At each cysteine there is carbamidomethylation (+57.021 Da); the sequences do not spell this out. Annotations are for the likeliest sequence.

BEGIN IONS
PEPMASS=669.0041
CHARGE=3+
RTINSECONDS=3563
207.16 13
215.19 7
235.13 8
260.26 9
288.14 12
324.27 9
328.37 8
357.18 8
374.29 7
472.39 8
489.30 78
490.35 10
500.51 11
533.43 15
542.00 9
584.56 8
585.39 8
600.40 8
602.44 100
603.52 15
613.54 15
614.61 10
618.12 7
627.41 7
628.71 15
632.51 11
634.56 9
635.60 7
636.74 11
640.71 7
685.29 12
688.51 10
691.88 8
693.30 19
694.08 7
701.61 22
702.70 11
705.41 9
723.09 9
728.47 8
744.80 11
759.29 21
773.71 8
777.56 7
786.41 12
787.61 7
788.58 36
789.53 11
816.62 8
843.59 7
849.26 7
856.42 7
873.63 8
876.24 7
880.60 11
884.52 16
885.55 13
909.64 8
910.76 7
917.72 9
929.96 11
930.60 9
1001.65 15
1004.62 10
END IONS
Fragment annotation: 374.29: y3, 472.39: y4-NH3 or a4, 489.30: y4, 490.35: y4 iso1, 500.51: b4, 584.56: y5-H2O, 600.40: b11-H2O++, 602.44: y5, 603.52: y5 iso1, 613.54: b5, 701.61: y6, 728.47: b6, 759.29: b14++, 788.58: y7, 789.53: y7 iso1, 816.62: b15++, 843.59: b7, 880.60: b16++, 917.72: y8, 929.96: b17++ or y17-H2O++, 930.60: b8, 1001.65: b9, 1004.62: y9
Matches:
1. KELEIDDSASESVLDQVK - 99%
Modifications: none
Molecular formula: C84H141N21O35
Theoretical neutral mass: 2003.9899 Da
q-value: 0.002
Observed mass: 2003.990 Da

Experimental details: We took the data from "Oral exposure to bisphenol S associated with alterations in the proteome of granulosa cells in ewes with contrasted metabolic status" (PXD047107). The sample was taken from Ovis aries. Experimental condition: strain: Ile-de-France; material: granulosa cells from preovulatory follicles; fraction: gel band 3. The digest was prepared with trypsin. Spectra were acquired on LTQ Orbitrap Velos. Fragment m/z values are accurate only to about 0.5.